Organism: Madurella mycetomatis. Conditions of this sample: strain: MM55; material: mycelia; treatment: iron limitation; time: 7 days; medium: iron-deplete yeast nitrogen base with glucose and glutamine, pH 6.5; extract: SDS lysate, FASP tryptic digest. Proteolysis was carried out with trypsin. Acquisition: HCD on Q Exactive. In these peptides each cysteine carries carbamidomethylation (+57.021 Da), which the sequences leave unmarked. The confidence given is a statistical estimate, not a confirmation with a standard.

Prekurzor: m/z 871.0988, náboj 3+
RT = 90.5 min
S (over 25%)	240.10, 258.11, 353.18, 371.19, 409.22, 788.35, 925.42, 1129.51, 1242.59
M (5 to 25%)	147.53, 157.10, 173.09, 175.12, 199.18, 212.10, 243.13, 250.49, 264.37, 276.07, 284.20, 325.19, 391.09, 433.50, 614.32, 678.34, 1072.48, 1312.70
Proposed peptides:
- EQLLLGVLDCDLIGFHTYDYAR	90%
Chemical formula: C118H179N29O36S
Error: -1.6 ppm
Intensity explained: 79%
Bond coverage: 10 of 21
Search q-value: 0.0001
Species: Madurella mycetomatis
Neutral mass: 2610.275 Da
Order not fixed by the main ion series: E1-Q2, L4-D11, T17-D19, Y20-A21
Peak labels: 157.10 internal GV, 175.12 y1, 240.10 b2-H2O, 258.11 b2, 276.07 internal DC, 284.20 internal LLG, 353.18 b3-H2O, 371.19 b3, 391.09 internal DCD, 409.22 y3, 678.34 y11(2+), 788.35 y6, 925.42 y7, 1072.48 y8, 1129.51 y9, 1242.59 y10